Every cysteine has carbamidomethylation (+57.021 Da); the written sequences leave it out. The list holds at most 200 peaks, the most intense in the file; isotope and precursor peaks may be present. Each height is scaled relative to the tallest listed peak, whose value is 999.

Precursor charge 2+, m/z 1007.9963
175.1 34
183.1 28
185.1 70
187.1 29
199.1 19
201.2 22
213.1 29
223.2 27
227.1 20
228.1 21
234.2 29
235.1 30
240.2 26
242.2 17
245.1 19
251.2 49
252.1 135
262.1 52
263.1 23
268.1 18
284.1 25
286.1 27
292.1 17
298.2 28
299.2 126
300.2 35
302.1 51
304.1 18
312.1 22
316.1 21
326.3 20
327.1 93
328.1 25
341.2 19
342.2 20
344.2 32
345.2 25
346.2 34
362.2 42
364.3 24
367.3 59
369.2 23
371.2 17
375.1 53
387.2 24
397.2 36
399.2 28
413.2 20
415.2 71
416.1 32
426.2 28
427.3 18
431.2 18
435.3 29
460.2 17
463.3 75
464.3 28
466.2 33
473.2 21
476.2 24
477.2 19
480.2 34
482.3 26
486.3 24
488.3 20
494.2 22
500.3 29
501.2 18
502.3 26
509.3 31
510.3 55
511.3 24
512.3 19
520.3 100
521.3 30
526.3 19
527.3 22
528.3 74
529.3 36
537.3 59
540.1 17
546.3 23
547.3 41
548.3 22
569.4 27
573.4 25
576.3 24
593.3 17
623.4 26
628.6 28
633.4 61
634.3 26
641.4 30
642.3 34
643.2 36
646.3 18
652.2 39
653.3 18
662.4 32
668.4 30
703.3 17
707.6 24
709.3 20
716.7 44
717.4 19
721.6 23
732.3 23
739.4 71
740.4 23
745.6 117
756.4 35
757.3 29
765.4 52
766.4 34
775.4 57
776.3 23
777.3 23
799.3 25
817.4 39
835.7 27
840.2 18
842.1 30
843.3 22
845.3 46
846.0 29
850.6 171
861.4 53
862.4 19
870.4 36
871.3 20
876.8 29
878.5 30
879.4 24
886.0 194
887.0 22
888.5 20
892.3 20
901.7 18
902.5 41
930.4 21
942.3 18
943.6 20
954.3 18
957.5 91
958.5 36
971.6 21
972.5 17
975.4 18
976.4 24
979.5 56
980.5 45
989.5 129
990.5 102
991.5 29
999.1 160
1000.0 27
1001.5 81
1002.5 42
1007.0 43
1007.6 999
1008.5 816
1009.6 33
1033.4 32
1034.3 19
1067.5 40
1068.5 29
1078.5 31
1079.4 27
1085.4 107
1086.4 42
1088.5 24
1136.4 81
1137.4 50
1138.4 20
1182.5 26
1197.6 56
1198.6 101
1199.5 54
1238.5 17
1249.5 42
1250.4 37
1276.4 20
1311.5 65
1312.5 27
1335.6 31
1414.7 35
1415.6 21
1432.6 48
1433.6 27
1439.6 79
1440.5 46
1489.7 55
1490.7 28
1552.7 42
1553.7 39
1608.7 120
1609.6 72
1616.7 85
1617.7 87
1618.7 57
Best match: EDAPIGPHLQSMPSEQIR[Label:13C(6)15N(4)]
Confidence: 0.99
Modified residues: a heavy SILAC label on R18
Chemical formula: C79[13C]6H137N21[15N]4O29S
Precursor mass error: -1.8 ppm
Bond coverage: 15 of 17
Protein's organism: Homo sapiens
Precursor neutral mass: 2013.978 Da
Order not fixed by the main ion series: E1-D2, S14-E15
Peak annotations: 886.0 is y16++ | 850.6 is y15++ | 999.1 is prec-H2O++ | 745.6 is y13++ | 1085.4 is y9 | 1198.6 is y10 | 957.5 is y8 | 739.4 is y6 | 185.1 is y1 | 1489.7 is y13 | 1199.5 is y10 isotope | 1432.6 is y12 | 1086.4 is y9 isotope | 817.4 is b8 | 870.4 is y7 | 958.5 is y8 isotope | 642.3 is y5 | 662.4 is b7-H2O | 1335.6 is y11 | 426.2 is y3 | 1490.7 is y13 isotope | 298.2 is y2 | 1433.6 is y12 isotope | 799.3 is b8-H2O | 740.4 is y6 isotope | 316.1 is b3 | 930.4 is b9 | 871.3 is y7 isotope | 413.2 is b4 | 227.1 is b2-H2O | 526.3 is b5 | 245.1 is b2

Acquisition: Organism(s): Homo sapiens. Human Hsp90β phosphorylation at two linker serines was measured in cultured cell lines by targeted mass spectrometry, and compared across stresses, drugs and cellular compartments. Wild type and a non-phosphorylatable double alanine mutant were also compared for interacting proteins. Instrument | Orbitrap Fusion. Fragment masses are of low resolution, good to about 0.5 m/z.